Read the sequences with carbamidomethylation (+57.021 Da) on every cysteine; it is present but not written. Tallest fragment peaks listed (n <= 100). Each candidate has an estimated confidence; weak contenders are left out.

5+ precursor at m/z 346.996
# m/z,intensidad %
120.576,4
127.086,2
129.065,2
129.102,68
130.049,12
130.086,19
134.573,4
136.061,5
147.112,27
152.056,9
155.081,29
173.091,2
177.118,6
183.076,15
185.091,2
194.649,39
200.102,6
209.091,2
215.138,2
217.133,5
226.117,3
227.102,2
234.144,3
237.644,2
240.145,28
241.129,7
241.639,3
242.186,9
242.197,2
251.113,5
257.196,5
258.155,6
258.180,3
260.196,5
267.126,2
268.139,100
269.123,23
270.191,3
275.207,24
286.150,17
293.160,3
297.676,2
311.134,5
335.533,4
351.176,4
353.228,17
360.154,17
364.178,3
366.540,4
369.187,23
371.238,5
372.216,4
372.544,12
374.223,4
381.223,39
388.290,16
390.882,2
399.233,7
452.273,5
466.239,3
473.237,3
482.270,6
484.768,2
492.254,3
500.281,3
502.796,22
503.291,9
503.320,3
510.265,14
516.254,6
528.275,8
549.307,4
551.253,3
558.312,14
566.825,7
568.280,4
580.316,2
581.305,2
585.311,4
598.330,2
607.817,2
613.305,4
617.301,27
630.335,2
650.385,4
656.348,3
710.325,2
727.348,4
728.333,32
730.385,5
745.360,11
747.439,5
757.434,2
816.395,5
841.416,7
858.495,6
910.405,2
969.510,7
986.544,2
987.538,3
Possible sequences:
- ERLEAQTRPFDLKK (confident)
Modified residues: none | Theoretical neutral mass: 1729.9475 Da | Matched intensity: 57% | Backbone bonds with an ion: 12 of 13 | Protein match: Myosin-7 (MYH7, P12883) | Position in protein: 22-35 | Precursor neutral mass: 1729.944 Da | Order not shown by the fragments: E1-R2
Peak annotations: y1+ = 147.112 | y2+ = 275.207 | y3+ = 388.290 | y3++ = 194.649 | y4+ = 503.320 | y5+ = 650.385 | y6+ = 747.439 | y6++ = 374.223 | y7++ = 452.273 | y8++ = 502.796 | y8+++ = 335.533 | y9++ = 566.825 | b2+ = 286.150 | b3+ = 399.233 | b4+ = 528.275 | y1-H2O+ = 129.102 | y1-NH3+ = 130.086 | y2-H2O+ = 257.196 | y2-NH3+ = 258.180 | y9-NH3++ = 558.312 | b2-H2O+ = 268.139 | b2-NH3+ = 269.123 | b2-H2O++ = 134.573 | b3-H2O+ = 381.223 | b4-H2O+ = 510.265 | b5-H2O+ = 581.305 | a2+ = 258.155 | a3+ = 371.238 | a4+ = 500.281 | internal AQ = 200.102 | internal LK = 242.186 | internal RL-CO = 242.197 | internal RL = 270.191 | internal PFD = 360.154 | internal PFDL = 473.237 | internal RPFD = 516.254

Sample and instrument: Material from Homo sapiens was analysed. Digestion protease: trypsin. Dissociation method: HCD.